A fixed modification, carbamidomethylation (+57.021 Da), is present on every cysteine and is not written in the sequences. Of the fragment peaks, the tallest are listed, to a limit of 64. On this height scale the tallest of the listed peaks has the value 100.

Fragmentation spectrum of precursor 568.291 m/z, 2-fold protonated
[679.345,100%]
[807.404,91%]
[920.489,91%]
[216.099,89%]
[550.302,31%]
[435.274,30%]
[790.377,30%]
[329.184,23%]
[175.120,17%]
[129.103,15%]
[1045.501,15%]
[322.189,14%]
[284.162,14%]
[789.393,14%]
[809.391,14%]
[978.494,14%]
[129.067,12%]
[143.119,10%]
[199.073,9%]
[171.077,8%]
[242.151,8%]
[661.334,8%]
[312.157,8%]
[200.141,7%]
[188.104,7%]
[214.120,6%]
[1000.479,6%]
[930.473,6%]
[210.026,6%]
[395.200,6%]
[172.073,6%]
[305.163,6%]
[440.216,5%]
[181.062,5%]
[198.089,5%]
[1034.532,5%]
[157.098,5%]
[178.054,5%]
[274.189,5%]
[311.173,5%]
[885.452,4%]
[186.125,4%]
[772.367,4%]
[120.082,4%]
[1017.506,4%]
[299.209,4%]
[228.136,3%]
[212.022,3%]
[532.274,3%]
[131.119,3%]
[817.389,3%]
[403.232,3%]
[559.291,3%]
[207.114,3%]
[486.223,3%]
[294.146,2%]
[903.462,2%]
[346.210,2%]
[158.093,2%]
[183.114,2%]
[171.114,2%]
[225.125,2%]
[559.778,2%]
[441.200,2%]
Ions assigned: {"679.35": "y5", "807.40": "y6", "920.49": "y7", "216.10": "b2", "550.30": "y4", "435.27": "y3", "790.38": "y6-NH3", "329.18": "b3", "175.12": "y1", "322.19": "y2", "789.39": "y6-H2O", "199.07": "b2-NH3", "242.15": "internal LQ", "661.33": "y5-H2O", "312.16": "b3-NH3", "200.14": "internal NL-CO", "188.10": "a2", "395.20": "y6-H2O++", "305.16": "y2-NH3", "440.22": "b4-NH3", "198.09": "b2-H2O", "1034.53": "y8", "311.17": "b3-H2O", "120.08": "immonium F", "1017.51": "y8-NH3", "228.14": "internal NL", "559.29": "p-H2O++", "486.22": "internal LQED", "903.46": "y7-NH3", "158.09": "y1-NH3", "559.78": "p-NH3++"}
First choice: TNLQEDIFR, probability 99%
Chemical formula: C49H78N14O17; Calculated mass: 1134.5669 Da; Share of listed intensity explained: 76%; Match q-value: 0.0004; Residues whose order the peaks leave open: none

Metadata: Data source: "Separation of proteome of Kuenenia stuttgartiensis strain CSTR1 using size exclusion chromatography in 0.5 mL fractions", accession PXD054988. The sample was taken from Candidatus Kuenenia stuttgartensis. Recorded for this sample: run type: fraction series; strain: CSTR1; material: cell extract; extract: size exclusion fraction F4 (0.5 mL); fraction: F4. The proteins were cleaved with trypsin. The spectra come from Orbitrap Fusion, and fragmentation was by HCD.